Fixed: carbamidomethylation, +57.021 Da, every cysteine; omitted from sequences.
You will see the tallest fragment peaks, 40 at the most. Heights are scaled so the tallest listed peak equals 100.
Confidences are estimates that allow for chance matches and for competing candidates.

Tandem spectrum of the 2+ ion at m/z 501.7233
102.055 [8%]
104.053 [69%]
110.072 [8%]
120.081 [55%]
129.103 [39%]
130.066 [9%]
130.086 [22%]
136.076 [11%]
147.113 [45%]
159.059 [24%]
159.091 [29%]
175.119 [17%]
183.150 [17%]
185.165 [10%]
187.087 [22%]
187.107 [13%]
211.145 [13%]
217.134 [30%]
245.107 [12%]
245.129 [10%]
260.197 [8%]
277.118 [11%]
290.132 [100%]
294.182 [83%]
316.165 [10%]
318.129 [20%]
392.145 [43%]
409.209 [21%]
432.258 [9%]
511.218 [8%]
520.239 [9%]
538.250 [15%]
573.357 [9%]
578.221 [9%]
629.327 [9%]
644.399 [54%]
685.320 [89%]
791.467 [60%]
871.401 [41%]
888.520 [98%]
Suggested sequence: MWFEDFK
Confidence in the match: 0.99
Backbone bonds with an ion: 6 of 6; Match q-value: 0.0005; Protein's organism: Trypanosoma brucei
What each peak is:
102.055 [8%] <imm(E)>
104.053 [69%] <imm(M)>
110.072 [8%] <?>
120.081 [55%] <imm(F)>
129.103 [39%] <y1-H2O>
130.066 [9%] <?>
130.086 [22%] <y1-NH3>
136.076 [11%] <?>
147.113 [45%] <y1>
159.059 [24%] <?>
159.091 [29%] <imm(W)>
175.119 [17%] <?>
183.150 [17%] <?>
185.165 [10%] <?>
187.087 [22%] <?>
187.107 [13%] <?>
211.145 [13%] <?>
217.134 [30%] <?>
245.107 [12%] <?>
245.129 [10%] <?>
260.197 [8%] <?>
277.118 [11%] <int. FE>
290.132 [100%] <a2>
294.182 [83%] <y2>
316.165 [10%] <?>
318.129 [20%] <b2>
392.145 [43%] <int. FED>
409.209 [21%] <y3>
432.258 [9%] <?>
511.218 [8%] <?>
520.239 [9%] <y4-H2O>
538.250 [15%] <y4>
573.357 [9%] <?>
578.221 [9%] <int. WFED>
629.327 [9%] <?>
644.399 [54%] <?>
685.320 [89%] <y5>
791.467 [60%] <?>
871.401 [41%] <y6>
888.520 [98%] <?>

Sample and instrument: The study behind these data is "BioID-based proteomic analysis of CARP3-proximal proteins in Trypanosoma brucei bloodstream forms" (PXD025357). The sample was prepared from Trypanosoma brucei. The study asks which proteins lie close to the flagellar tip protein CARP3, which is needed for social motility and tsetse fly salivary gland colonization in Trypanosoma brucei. Sample details: material: cells; time: bloodstream form. Proteins were subjected to digestion with trypsin. Instrument used: Q Exactive. These are deconvoluted peaks, so an ion of higher charge, the precursor included, can appear at its 1+ m/z.